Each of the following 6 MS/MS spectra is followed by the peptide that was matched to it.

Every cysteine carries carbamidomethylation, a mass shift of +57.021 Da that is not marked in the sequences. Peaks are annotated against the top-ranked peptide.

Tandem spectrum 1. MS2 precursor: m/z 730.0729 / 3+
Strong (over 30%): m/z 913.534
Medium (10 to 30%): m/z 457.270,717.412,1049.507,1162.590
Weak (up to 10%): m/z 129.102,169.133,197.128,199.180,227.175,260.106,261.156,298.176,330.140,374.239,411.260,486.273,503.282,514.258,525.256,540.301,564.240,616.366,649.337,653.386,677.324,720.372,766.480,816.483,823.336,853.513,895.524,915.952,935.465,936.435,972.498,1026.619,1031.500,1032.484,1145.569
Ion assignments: 129.102 = y1-H2O | 169.133 = internal-PV-CO | 197.128 = internal-PV | 199.180 = a2 | 227.175 = b2 | 260.106 = internal-MQ | 261.156 = y3 | 298.176 = internal-PVT | 330.140 = internal-SQN | 374.239 = y4 | 411.260 = internal-IPVT | 457.270 = y9++ | 486.273 = b4 | 503.282 = y5 | 540.301 = internal-PVTLE | 616.366 = y6 | 649.337 = b5 | 653.386 = internal-PVTLEL | 717.412 = y7 | 720.372 = b6 | 816.483 = y8 | 895.524 = y9-H2O | 913.534 = y9 | 935.465 = b8 | 1026.619 = y10 | 1031.500 = b9-H2O | 1032.484 = b9-NH3 | 1049.507 = b9 | 1145.569 = b10-NH3 | 1162.590 = b10
Possible identities:
- LIMQYASQNLIPVTLELGGK (99%)
Calculated monoisotopic mass: 2187.1973 Da | Bonds covered: 14 of 19 | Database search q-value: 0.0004

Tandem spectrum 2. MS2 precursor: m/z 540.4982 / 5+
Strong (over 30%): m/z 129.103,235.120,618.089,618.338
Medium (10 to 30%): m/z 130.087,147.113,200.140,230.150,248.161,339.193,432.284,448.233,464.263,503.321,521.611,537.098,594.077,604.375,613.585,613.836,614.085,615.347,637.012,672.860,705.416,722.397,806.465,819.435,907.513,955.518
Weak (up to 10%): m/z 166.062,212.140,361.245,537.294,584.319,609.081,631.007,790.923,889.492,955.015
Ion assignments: 129.103 = y1-H2O | 130.087 = y1-NH3 | 147.113 = y1 | 212.140 = b2-H2O | 230.150 = b2 | 235.120 = internal-PH | 248.161 = y2 | 339.193 = b6++ | 361.245 = y3 | 432.284 = y4 | 448.233 = internal-PHVN | 464.263 = b4 | 503.321 = y5 | 537.098 = p-NH3^5 | 537.294 = p-NH3^5 isotope | 584.319 = y17+++ | 615.347 = y12++ | 618.338 = internal-PHVNIG | 637.012 = y19+++ | 672.860 = y13++ | 705.416 = y7 | 722.397 = y14++ | 790.923 = y15++ | 806.465 = y8 | 819.435 = y16++ | 907.513 = y9 | 955.015 = y19++ | 955.518 = y19++ isotope
Possible identities:
- TKPHVNIGTIGHVDHGKTTTTAAITK (99%)
Calculated monoisotopic mass: 2697.4562 Da | Bonds covered: 18 of 25 | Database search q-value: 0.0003

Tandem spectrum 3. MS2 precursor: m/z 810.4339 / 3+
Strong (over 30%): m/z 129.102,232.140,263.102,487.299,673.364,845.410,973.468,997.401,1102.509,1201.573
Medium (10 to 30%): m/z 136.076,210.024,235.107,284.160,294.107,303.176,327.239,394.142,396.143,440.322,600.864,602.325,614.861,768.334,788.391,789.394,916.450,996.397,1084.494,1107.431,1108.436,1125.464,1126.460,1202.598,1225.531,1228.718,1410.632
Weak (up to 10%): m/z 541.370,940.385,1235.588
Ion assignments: 232.140 = y2 | 303.176 = y3 | 327.239 = b3 | 440.322 = b4 | 487.299 = y5 | 541.370 = b5 | 602.325 = y6 | 614.861 = b11++ | 673.364 = y7 | 788.391 = y8 | 789.394 = y8 isotope | 845.410 = y9 | 916.450 = y10 | 973.468 = y11 | 1084.494 = y12-H2O | 1102.509 = y12 | 1201.573 = y13 | 1228.718 = b11
Possible identities:
- KVVITKDETTIVEGAGDADAIAGR (99%)
Calculated monoisotopic mass: 2428.2809 Da | Bonds covered: 14 of 23 | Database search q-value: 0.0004

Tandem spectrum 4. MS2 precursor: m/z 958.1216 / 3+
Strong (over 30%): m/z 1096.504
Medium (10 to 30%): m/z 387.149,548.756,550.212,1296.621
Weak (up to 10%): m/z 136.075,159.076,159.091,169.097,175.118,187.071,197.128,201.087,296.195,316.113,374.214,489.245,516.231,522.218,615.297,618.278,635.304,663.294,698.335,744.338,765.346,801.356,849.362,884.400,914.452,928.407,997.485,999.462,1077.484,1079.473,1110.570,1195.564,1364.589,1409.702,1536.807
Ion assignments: 136.075 = imm(Y) | 159.076 = a2 | 169.097 = internal-PA | 175.118 = y1 | 187.071 = b2 | 197.128 = internal-VP | 201.087 = internal-AE | 316.113 = b3 | 374.214 = y3 | 387.149 = b4 | 489.245 = y4 | 522.218 = a5 | 548.756 = y9++ | 550.212 = b5 | 618.278 = y5 | 635.304 = a6 | 663.294 = b6 | 765.346 = y6 | 849.362 = b8 | 928.407 = y7 | 999.462 = y8 | 1077.484 = b10 | 1079.473 = y9-NH3 | 1096.504 = y9 | 1195.564 = y10 | 1296.621 = y11 | 1364.589 = b13 | 1409.702 = y12
Possible identities:
- DAEAYLGEDITDAVITVPAYFEDAQR (99%)
Calculated monoisotopic mass: 2871.3450 Da | Bonds covered: 19 of 25 | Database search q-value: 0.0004

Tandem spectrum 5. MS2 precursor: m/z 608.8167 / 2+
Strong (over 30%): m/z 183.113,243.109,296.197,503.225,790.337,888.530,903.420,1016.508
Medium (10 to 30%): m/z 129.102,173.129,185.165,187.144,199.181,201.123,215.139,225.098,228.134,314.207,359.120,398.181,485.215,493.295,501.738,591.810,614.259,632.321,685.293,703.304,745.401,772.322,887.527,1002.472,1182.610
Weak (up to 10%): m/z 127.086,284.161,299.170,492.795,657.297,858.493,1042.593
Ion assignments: 173.129 = a2 | 183.113 = b2-H2O | 187.144 = internal-TL-CO | 201.123 = b2 | 215.139 = internal-TL | 225.098 = y2-H2O | 243.109 = y2 | 296.197 = b3-H2O | 314.207 = b3 | 398.181 = internal-PYH | 485.215 = y4-H2O | 503.225 = y4 | 614.259 = y5-H2O | 685.293 = y6-H2O | 703.304 = y6 | 772.322 = y7-H2O | 790.337 = y7 | 903.420 = y8 | 1016.508 = y9
Possible identities:
- VTLLSAEPYHS (99%)
Calculated monoisotopic mass: 1215.6136 Da | Bonds covered: 6 of 10 | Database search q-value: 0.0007

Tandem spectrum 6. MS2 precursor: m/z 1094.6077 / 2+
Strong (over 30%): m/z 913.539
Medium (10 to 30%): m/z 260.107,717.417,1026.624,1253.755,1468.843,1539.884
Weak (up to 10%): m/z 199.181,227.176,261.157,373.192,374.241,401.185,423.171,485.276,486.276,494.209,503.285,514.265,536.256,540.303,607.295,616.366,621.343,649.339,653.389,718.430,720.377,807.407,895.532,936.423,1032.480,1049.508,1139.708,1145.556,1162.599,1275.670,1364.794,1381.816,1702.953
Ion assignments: 199.181 = a2 | 227.176 = b2 | 260.107 = internal-MQ | 261.157 = y3 | 373.192 = internal-IMQ | 374.241 = y4 | 423.171 = internal-MQY | 485.276 = y5-H2O | 486.276 = b4 | 494.209 = internal-MQYA | 503.285 = y5 | 536.256 = internal-IMQY | 540.303 = internal-PVTLE | 616.366 = y6 | 621.343 = a5 | 649.339 = b5 | 653.389 = internal-PVTLEL | 717.417 = y7 | 720.377 = b6 | 807.407 = b7 | 895.532 = y9-H2O | 913.539 = y9 | 1026.624 = y10 | 1032.480 = b9-NH3 | 1049.508 = b9 | 1139.708 = y11 | 1162.599 = b10 | 1253.755 = y12 | 1275.670 = b11 | 1364.794 = y13-NH3 | 1381.816 = y13 | 1468.843 = y14 | 1539.884 = y15 | 1702.953 = y16
Possible identities:
- LIMQYASQNLIPVTLELGGK (99%)
Calculated monoisotopic mass: 2187.1973 Da | Bonds covered: 14 of 19 | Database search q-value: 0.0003

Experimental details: The sample was digested using trypsin. Setup: Q Exactive, HCD.